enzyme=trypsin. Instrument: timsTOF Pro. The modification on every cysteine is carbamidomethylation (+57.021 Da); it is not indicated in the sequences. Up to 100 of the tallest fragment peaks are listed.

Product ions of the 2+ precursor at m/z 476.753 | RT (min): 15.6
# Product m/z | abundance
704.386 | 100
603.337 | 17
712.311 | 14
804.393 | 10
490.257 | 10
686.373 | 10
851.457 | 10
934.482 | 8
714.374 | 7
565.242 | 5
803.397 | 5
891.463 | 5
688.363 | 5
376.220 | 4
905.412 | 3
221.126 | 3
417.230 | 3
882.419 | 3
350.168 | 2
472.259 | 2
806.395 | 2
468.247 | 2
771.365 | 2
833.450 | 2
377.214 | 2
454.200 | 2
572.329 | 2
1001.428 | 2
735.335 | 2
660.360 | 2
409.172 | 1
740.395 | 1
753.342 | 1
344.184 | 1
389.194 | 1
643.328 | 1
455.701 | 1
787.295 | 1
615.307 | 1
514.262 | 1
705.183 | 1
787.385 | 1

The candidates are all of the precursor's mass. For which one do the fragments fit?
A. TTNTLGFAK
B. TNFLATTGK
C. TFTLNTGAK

Option: C; peptide: TFTLNTGAK. Matched b and y fragment ions: 2 for A, 2 for B and 7 for C.

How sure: very high
What each peak is:
221.126: a2
344.184: y7-NH3++
350.168: b3
376.220: y4
417.230: y8-H2O++
490.257: y5
603.337: y6
686.373: y7-H2O
704.386: y7
806.395: b8
833.450: y8-H2O
851.457: y8